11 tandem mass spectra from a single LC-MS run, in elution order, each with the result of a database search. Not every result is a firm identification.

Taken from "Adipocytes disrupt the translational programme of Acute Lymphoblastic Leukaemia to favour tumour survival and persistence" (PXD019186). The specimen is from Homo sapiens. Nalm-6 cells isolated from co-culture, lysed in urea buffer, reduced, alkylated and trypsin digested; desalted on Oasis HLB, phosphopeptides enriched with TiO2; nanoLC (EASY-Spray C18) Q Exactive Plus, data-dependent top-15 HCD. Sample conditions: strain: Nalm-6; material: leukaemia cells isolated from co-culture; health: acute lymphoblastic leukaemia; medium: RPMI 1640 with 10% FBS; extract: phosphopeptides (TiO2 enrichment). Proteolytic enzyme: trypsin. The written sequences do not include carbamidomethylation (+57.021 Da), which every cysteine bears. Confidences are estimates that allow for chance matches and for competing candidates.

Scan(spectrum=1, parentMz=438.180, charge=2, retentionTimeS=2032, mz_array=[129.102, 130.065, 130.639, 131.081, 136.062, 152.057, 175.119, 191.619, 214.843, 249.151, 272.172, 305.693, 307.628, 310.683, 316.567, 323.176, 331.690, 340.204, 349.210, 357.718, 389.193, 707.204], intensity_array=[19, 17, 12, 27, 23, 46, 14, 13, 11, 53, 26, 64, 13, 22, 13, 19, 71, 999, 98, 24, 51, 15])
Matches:
#1 S[Phospho]NHGQPR (prob. 90%)
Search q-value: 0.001; Organism: Homo sapiens; Neutral mass: 874.345 Da
Labelled peaks: y1 (175.119) | y2 (272.172) | prec-H3PO4^2+ (389.193)

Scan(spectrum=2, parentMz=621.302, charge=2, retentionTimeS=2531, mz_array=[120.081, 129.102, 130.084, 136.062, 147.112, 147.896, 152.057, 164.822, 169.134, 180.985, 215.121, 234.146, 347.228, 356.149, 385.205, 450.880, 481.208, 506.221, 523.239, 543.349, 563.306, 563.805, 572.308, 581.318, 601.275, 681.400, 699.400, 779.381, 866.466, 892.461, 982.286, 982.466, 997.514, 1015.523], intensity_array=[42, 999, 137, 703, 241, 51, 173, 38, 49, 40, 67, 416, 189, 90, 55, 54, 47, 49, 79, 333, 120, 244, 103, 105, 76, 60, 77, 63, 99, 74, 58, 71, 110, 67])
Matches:
#1 KMANSS[Phospho]PVLSK (prob. 80%)
#2 KMANS[Phospho]SPVLSK (prob. 20%)
Organism: Homo sapiens; Neutral mass: 1240.589 Da
Labelled peaks, assuming the first: y1 (147.112) | y2 (234.146) | y3 (347.228) | y5 (543.349) | y9 (982.466) | y1-H2O (129.102) | y1-NH3 (130.084) | y7-H3PO4 (699.400) | y10-H3PO4 (1015.523) | b6-H3PO4 (601.275) | b10-H3PO4 (997.514) | prec-H3PO4^2+ (572.308)

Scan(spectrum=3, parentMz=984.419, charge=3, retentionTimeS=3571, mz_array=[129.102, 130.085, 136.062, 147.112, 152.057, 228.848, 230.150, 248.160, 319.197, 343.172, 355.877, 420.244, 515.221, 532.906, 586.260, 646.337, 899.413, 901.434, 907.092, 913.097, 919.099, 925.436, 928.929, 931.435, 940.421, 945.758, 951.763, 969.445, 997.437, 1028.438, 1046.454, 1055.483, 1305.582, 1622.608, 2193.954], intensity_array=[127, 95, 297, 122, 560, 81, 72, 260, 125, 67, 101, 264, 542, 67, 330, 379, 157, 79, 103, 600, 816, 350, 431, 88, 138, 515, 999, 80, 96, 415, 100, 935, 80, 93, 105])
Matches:
#1 RGEGDAPFS[Phospho]EPGTTSTQRPSS[Phospho]PETATK (prob. 40%)
#2 RGEGDAPFSEPGTTS[Phospho]TQRPSS[Phospho]PETATK (prob. 15%)
#3 RGEGDAPFSEPGT[Phospho]TSTQRPSS[Phospho]PETATK (prob. 10%)
#4 RGEGDAPFSEPGTT[Phospho]STQRPSS[Phospho]PETATK (prob. 5%)
#5 something unlisted (prob. 30%)
Neutral mass: 2950.235 Da
Labelled peaks, assuming the first: y1 (147.112) | y2 (248.160) | y3 (319.197) | y4 (420.244) | y6 (646.337) | b3 (343.172) | b5 (515.221) | b6 (586.260) | y1-H2O (129.102) | y1-NH3 (130.085) | y2-H2O (230.150) | b10-H3PO4 (1028.438) | b18-H3PO4^2+ (928.929) | prec-H3PO4^3+ (951.763)

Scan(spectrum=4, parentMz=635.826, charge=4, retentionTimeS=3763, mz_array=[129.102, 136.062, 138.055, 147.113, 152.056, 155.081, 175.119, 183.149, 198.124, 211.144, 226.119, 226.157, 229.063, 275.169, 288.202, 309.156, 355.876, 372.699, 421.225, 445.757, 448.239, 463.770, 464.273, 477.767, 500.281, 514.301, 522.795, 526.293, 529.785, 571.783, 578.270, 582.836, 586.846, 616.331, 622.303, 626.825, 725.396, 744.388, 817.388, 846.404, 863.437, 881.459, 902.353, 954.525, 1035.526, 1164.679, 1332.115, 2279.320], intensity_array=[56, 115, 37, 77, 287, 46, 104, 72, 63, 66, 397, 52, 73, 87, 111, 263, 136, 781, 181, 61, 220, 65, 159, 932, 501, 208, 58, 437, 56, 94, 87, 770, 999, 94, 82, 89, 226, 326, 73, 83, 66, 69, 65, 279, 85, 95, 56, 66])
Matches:
#1 RPGHPAQPLPLPQTASS[Phospho]PQPQQK (prob. 65%)
#2 RPGHPAQPLPLPQTAS[Phospho]SPQPQQK (prob. 25%)
#3 RPGHPAQPLPLPQT[Phospho]ASSPQPQQK (prob. 10%)
Organism: Homo sapiens; Neutral mass: 2539.275 Da
Labelled peaks, assuming the first: y1 (147.113) | y2 (275.169) | y4 (500.281) | y6 (725.396) | b4 (448.239) | b6 (616.331) | b7 (744.388) | b7^2+ (372.699) | b8^2+ (421.225) | b9 (954.525) | b9^2+ (477.767) | b10^2+ (526.293) | b11^2+ (582.836) | y1-H2O (129.102) | internal PG (155.081) | internal PL-CO (183.149) | internal QP-CO (198.124) | internal PL (211.144) | internal QP (226.119)

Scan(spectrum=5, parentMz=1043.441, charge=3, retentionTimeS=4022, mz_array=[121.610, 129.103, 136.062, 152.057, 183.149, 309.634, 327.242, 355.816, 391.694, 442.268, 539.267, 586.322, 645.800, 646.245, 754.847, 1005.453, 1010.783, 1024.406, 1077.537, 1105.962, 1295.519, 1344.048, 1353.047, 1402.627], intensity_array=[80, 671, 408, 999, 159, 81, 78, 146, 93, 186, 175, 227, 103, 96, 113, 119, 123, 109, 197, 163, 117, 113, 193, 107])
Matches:
#1 KVVDYSQFQES[Phospho]DDADEDYGRDSGPPTK (prob. 45%)
#2 KVVDYS[Phospho]QFQESDDADEDYGRDSGPPTK (prob. 10%)
#3 something unlisted (prob. 45%)
Neutral mass: 3127.301 Da
Labelled peaks, assuming the first: y6 (586.322) | y10 (1077.537) | y10^2+ (539.267) | b3 (327.242) | b4 (442.268) | b23^2+ (1344.048) | y1-H2O (129.103) | y20-H3PO4^2+ (1105.962) | prec-H3PO4^3+ (1010.783)

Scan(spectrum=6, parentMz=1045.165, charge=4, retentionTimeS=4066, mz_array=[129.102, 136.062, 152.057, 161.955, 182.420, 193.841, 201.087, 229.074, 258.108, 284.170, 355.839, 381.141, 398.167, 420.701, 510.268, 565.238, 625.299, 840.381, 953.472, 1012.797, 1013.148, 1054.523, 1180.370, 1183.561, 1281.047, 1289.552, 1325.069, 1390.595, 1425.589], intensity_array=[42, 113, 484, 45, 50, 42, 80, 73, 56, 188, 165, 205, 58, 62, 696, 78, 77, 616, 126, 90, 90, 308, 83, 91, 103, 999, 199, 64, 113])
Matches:
#1 QAS[Phospho]EQENEDSMAEAPESNHPEDQETMETISQDPEHK (prob. 50%)
#2 QASEQENEDS[Phospho]MAEAPESNHPEDQETMETISQDPEHK (prob. 35%)
Organism: Homo sapiens; Neutral mass: 4176.631 Da
Labelled peaks, assuming the first: y2 (284.170) | y4 (510.268) | y5 (625.299) | y7 (840.381) | y7^2+ (420.701) | y8 (953.472) | y9 (1054.523) | y10 (1183.561) | y22^2+ (1289.552) | y23^2+ (1325.069) | y35^4+ (1013.148) | y1-H2O (129.102) | y22-NH3^2+ (1281.047) | b4-H3PO4 (398.167) | b10-H2O (1180.370) | internal AE (201.087) | internal EQ (258.108) | internal PESNH (565.238)

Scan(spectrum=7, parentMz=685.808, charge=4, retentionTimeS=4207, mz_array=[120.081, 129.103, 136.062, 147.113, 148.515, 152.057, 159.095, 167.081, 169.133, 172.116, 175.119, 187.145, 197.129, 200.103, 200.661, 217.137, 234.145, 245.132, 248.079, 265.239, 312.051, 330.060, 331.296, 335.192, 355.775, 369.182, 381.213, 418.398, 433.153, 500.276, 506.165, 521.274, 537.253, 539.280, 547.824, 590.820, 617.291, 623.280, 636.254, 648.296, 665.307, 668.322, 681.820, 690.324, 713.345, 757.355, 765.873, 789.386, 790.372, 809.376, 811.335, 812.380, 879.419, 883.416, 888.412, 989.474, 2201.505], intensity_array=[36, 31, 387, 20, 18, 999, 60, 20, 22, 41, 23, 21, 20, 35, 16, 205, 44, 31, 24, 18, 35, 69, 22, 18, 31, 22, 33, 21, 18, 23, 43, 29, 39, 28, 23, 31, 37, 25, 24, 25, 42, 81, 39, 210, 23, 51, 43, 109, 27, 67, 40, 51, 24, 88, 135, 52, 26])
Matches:
#1 SAS[Phospho]PTIEAQGTSPAHDNIAFQDSTSK (prob. 75%)
#2 S[Phospho]ASPTIEAQGTSPAHDNIAFQDSTSK (prob. 20%)
#3 SASPT[Phospho]IEAQGTSPAHDNIAFQDSTSK (prob. 5%)
Organism: Homo sapiens; Neutral mass: 2739.203 Da
Labelled peaks, assuming the first: y1 (147.113) | y2 (234.145) | y3 (335.192) | y5 (537.253) | y6 (665.307) | y7 (812.380) | y8 (883.416) | y12^2+ (681.820) | y14^2+ (765.873) | y15^2+ (809.376) | y17^2+ (888.412) | y1-H2O (129.103) | y3-H2O^2+ (159.095) | y14-NH3^2+ (757.355) | y17-H2O^2+ (879.419) | b5-H2O (506.165) | b6-H3PO4 (539.280) | b7-H3PO4 (668.322) | b20-H3PO4^2+ (989.474) | imm(F) (120.081)

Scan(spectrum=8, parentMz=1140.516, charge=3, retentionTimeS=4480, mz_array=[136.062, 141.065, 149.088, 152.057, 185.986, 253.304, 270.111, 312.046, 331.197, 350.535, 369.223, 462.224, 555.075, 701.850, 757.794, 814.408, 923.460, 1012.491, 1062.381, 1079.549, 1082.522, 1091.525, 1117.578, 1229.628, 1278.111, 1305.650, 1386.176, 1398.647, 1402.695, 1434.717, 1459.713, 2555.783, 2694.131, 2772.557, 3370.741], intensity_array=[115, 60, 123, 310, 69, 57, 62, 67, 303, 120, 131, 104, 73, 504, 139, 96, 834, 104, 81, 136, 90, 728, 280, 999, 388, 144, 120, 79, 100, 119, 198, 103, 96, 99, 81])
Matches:
#1 GTEPS[Phospho]PGGTPQPSRPVS[Phospho]PAGPPEGVPEEAQPPR (prob. 45%)
#2 GTEPS[Phospho]PGGTPQPS[Phospho]RPVSPAGPPEGVPEEAQPPR (prob. 15%)
#3 GTEPSPGGT[Phospho]PQPSRPVS[Phospho]PAGPPEGVPEEAQPPR (prob. 10%)
#4 GT[Phospho]EPSPGGTPQPSRPVS[Phospho]PAGPPEGVPEEAQPPR (prob. 10%)
#5 something unlisted (prob. 20%)
Neutral mass: 3418.526 Da
Labelled peaks, assuming the first: y3 (369.223) | y8 (923.460) | y8^2+ (462.224) | y10 (1079.549) | y12 (1305.650) | y13 (1402.695) | y13^2+ (701.850) | y14 (1459.713) | y16^2+ (814.408) | y27^2+ (1386.176) | y24-H3PO4^2+ (1229.628) | b2-H2O (141.065) | b3-H2O (270.111)

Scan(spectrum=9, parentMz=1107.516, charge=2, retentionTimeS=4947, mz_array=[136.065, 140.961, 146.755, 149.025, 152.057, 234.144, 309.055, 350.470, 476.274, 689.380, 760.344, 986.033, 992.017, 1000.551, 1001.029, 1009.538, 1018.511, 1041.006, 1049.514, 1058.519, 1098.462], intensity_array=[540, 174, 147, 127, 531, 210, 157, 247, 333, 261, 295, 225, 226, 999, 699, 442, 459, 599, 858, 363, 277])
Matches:
#1 LPNNSS[Phospho]RPST[Phospho]PTINVLESK (prob. 15%)
#2 LPNNS[Phospho]SRPST[Phospho]PTINVLESK (prob. 15%)
#3 LPNNSSRPS[Phospho]T[Phospho]PTINVLESK (prob. 10%)
#4 LPNNS[Phospho]S[Phospho]RPSTPTINVLESK (prob. 5%)
#5 something unlisted (prob. 55%)
Neutral mass: 2213.017 Da
Labelled peaks, assuming the first: y2 (234.144) | y4 (476.274) | y6 (689.380) | y9 (1000.551) | prec-H3PO4^2+ (1058.519)

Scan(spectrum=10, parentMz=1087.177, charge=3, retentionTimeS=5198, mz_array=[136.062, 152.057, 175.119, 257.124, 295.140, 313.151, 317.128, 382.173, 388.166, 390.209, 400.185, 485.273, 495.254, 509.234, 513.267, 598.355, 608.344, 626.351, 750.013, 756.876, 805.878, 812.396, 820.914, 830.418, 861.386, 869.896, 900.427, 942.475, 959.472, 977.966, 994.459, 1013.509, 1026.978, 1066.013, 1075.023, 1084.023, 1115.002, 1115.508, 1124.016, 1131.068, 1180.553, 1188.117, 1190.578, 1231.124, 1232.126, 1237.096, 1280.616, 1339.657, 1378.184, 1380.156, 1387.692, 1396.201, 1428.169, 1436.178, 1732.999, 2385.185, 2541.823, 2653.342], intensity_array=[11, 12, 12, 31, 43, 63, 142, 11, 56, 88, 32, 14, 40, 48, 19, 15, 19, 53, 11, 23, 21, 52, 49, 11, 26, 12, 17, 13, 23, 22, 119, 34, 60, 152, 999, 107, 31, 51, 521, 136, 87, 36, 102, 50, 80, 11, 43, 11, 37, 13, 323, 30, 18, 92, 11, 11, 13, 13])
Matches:
#1 MGQAPSQSLLPPAQDQPRS[Phospho]PVPSAFSDQSR (prob. 90%)
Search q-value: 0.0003; Organism: Homo sapiens; Neutral mass: 3258.509 Da
Labelled peaks: y1 (175.119) | y3 (390.209) | y9 (994.459) | y11 (1190.578) | y14^2+ (805.878) | y15^2+ (869.896) | y20^2+ (1124.016) | y21^2+ (1180.553) | y22^2+ (1237.096) | y23^2+ (1280.616) | b3 (317.128) | b4 (388.166) | b9 (900.427) | b10 (1013.509) | y14-H3PO4^2+ (756.876) | y15-H3PO4^2+ (820.914) | y15-NH3^2+ (861.386) | y18-H3PO4^2+ (977.966) | y20-H3PO4^2+ (1075.023) | y20-H2O^2+ (1115.002) | y20-NH3^2+ (1115.508) | y22-H3PO4^2+ (1188.117) | y26-H3PO4^2+ (1387.692) | y26-NH3^2+ (1428.169) | internal GQA (257.124) | internal PSQ-H2O (295.140) | internal PSQ (313.151) | internal PSQS (400.185) | internal PPAQD (509.234) | internal PSQSL (513.267) | internal PSQSLL (626.351)

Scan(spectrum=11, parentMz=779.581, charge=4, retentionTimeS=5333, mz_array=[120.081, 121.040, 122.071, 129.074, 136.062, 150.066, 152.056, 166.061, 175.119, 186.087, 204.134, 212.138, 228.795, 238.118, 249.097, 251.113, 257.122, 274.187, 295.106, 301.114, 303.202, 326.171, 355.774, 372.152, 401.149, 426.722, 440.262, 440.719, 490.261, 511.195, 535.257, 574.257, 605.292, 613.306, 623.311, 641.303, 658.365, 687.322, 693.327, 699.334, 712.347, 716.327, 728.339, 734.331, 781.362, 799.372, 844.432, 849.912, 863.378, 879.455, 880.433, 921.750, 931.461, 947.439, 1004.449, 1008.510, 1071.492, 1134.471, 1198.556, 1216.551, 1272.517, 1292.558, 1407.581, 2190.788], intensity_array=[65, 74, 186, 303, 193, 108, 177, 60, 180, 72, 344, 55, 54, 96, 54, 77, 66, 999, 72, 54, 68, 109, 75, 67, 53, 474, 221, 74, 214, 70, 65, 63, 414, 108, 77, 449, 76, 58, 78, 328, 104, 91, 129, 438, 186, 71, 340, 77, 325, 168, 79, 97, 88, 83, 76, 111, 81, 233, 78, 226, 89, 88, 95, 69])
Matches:
#1 AGQDMGLEHGFEKPLDSAMS[Phospho]AEEDTDVR (prob. 85%)
#2 something unlisted (prob. 15%)
Organism: Homo sapiens; Neutral mass: 3114.295 Da
Labelled peaks: y1 (175.119) | y2 (274.187) | y4 (490.261) | y5 (605.292) | y6 (734.331) | y7 (863.378) | b3 (257.122) | b4 (372.152) | b12 (1272.517) | y6-H2O (716.327) | y10-H3PO4 (1134.471) | y12-H3PO4 (1292.558) | y13-H3PO4 (1407.581) | internal GQD (301.114) | internal PLD (326.171) | imm(F) (120.081)